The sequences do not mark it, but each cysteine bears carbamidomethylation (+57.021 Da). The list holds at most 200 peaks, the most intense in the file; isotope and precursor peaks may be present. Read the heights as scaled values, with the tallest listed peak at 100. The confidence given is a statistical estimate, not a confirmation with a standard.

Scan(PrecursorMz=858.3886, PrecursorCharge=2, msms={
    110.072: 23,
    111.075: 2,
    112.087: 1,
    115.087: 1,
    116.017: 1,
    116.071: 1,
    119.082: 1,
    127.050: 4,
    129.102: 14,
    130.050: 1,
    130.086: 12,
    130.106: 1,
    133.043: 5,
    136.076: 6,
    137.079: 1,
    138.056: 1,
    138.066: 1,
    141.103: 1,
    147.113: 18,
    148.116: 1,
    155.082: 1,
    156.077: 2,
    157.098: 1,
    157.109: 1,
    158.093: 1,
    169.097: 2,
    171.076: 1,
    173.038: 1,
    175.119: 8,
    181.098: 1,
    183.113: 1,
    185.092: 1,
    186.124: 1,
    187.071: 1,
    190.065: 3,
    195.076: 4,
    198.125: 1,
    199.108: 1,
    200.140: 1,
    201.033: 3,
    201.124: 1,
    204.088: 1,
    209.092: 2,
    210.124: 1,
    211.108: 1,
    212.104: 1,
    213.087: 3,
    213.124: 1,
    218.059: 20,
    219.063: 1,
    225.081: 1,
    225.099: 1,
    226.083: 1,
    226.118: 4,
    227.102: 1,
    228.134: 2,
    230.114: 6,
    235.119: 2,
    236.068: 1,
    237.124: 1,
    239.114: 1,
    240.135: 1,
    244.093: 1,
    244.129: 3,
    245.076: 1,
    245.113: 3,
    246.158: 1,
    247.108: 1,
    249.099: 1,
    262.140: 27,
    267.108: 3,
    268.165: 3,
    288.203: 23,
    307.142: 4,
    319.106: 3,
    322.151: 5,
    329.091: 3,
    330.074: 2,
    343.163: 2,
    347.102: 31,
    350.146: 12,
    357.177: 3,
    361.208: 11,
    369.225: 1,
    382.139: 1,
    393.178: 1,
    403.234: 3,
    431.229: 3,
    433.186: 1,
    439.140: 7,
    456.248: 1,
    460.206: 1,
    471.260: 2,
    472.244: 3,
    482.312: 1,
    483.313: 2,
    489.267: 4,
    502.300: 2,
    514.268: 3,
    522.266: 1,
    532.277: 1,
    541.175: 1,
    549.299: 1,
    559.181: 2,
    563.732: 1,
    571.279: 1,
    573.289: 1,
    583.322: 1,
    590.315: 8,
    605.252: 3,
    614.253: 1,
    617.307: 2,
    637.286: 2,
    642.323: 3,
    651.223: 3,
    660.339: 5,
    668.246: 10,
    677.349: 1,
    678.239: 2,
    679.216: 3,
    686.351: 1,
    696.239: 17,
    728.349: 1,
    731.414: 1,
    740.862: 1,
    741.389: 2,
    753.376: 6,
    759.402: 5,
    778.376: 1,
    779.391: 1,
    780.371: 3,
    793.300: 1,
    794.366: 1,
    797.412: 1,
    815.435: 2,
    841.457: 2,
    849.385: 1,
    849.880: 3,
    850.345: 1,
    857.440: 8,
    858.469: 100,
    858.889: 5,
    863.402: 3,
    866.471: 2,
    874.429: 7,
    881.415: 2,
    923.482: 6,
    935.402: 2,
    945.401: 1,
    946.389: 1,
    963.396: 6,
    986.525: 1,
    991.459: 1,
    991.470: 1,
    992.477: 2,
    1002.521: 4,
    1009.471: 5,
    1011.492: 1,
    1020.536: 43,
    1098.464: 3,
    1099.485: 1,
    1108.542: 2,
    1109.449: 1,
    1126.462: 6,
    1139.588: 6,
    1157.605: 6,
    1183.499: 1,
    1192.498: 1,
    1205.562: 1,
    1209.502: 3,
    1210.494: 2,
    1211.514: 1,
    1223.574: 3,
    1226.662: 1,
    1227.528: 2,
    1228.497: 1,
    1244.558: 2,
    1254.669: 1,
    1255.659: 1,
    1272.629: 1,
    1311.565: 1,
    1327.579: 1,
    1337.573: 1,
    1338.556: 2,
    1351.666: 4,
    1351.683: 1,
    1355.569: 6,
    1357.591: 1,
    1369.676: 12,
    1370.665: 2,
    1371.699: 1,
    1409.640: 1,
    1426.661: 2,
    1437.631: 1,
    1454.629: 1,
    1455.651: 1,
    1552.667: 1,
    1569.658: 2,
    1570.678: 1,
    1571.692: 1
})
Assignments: 147.113 y1 +K, 262.140 y2 +D, 361.208 y3 +V, 489.267 y4 +Q, 590.315 y5 +T, 753.376 y6 +Y, 923.482 y8 +GL, 1020.536 y9 +P, 1157.605 y10 +H, 1272.629 y11 +D, 1369.676 y12 +P, 778.376 y14(2+) +GE, 218.059 b2 +CG, 347.102 b3 +E, 559.181 b5 +PD, 696.239 b6 +H, 793.300 b7 +P, 963.396 b9 +GL, 1126.462 b10 +Y, 563.732 b10(2+), 614.253 b11(2+) +T, 1355.569 b12 +Q, 1454.629 b13 +V, 1569.658 b14 +D, 129.102 y1-H2O, 130.086 y1-NH3, 244.129 y2-H2O, 245.113 y2-NH3, 471.260 y4-H2O, 472.244 y4-NH3, 573.289 y5-NH3, 1002.521 y9-H2O, 1139.588 y10-H2O, 1351.666 y12-H2O, 740.862 y13-H2O(2+), 329.091 b3-H2O, 541.175 b5-H2O, 1209.502 b11-H2O, 605.252 b11-H2O(2+), 133.043 a1, 190.065 a2, 319.106 a3, 668.246 a6, 935.402 a9, 1098.464 a10, 1327.579 a12, 849.385 p-H2O(2+), 849.880 p-NH3(2+), 155.082 PG internal, 185.092 PD-CO internal, 187.071 GE internal, 199.108 EP-CO internal, 200.140 QV-CO internal, 209.092 EP-H2O internal, 212.104 TQ-H2O internal, 213.087 PD internal, 227.102 EP internal, 228.134 QV internal, 230.114 TQ internal, 235.119 HP internal, 268.165 PGL internal, 343.163 QVD internal, 350.146 PDH internal, 393.178 YTQ internal, 431.229 PGLY internal, 532.277 PGLYT internal, 617.307 PDHPGL internal, 660.339 PGLYTQ internal, 110.072 Imm-H, 136.076 Imm-Y, 111.075 Imm-H 13C, 130.106 y1-H2O 13C, 137.079 Imm-Y 13C, 148.116 y1 13C, 219.063 b2 13C
Best hit: CGEPDHPGLYTQVDK (confident)
Mods: only the fixed ones | Calculated mass: 1714.7621 Da | Mass error: +0.3 ppm | Matched intensity: 56% | Cleavages seen: 13 of 14 | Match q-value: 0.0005 | Residues whose order the peaks leave open: G8-L9

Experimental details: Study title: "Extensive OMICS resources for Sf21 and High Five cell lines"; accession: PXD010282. The study's record names Spodoptera frugiperda and Trichoplusia ni. Experimental condition: strain: Sf21; material: cells; extract: tryptic peptides, high pH reversed-phase prefractionated; method: MaxQuant Andromeda peak list, HCD FTMS. Protease used: trypsin. These are deconvoluted peaks, so an ion of higher charge, the precursor included, can appear at its 1+ m/z.